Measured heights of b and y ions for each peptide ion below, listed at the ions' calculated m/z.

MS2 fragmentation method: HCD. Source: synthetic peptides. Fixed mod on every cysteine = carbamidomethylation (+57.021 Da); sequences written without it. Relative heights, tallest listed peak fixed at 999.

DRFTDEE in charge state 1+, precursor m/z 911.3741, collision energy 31
m/z 272.135 intensiteit 140 <b2>
m/z 277.103 intensiteit 30 <y2>
m/z 419.204 intensiteit 60 <b3>
m/z 493.178 intensiteit 70 <y4>
m/z 520.251 intensiteit 130 <b4>
m/z 635.278 intensiteit 999 <b5>
m/z 640.246 intensiteit 40 <y5>
m/z 764.321 intensiteit 260 <b6>
m/z 796.347 intensiteit 769 <y6>

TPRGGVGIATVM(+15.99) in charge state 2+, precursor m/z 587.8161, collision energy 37
m/z 166.053 intensiteit 999 <y1>
m/z 265.122 intensiteit 380 <y2>
m/z 355.209 intensiteit 30 <b3>
m/z 366.169 intensiteit 30 <y3>
m/z 369.716 intensiteit 60 <b8^2>
m/z 405.235 intensiteit 20 <b9^2>
m/z 437.206 intensiteit 20 <y4>
m/z 455.759 intensiteit 20 <b10^2>
m/z 469.252 intensiteit 10 <b5>
m/z 568.320 intensiteit 60 <b6>
m/z 625.342 intensiteit 370 <b7>
m/z 738.426 intensiteit 340 <b8>
m/z 809.463 intensiteit 290 <b9>
m/z 910.510 intensiteit 270 <b10>
m/z 1009.579 intensiteit 80 <b11>

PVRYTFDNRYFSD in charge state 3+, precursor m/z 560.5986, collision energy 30
m/z 134.045 intensiteit 599 <y1>
m/z 197.128 intensiteit 30 <b2>
m/z 221.077 intensiteit 589 <y2>
m/z 258.650 intensiteit 40 <b4^2>
m/z 309.174 intensiteit 170 <b5^2>
m/z 353.230 intensiteit 60 <b3>
m/z 368.145 intensiteit 50 <y3>
m/z 382.708 intensiteit 40 <b6^2>
m/z 440.222 intensiteit 230 <b7^2>
m/z 497.243 intensiteit 30 <b8^2>
m/z 575.294 intensiteit 480 <b9^2>
m/z 617.341 intensiteit 190 <b5>
m/z 656.825 intensiteit 599 <b10^2>
m/z 687.310 intensiteit 50 <y5>
m/z 730.359 intensiteit 999 <b11^2>
m/z 742.334 intensiteit 200 <y11^2>
m/z 764.409 intensiteit 40 <b6>
m/z 773.875 intensiteit 480 <b12^2>
m/z 791.868 intensiteit 290 <y12^2>
m/z 801.353 intensiteit 230 <y6>
m/z 879.436 intensiteit 200 <b7>
m/z 916.380 intensiteit 240 <y7>
m/z 1063.448 intensiteit 60 <y8>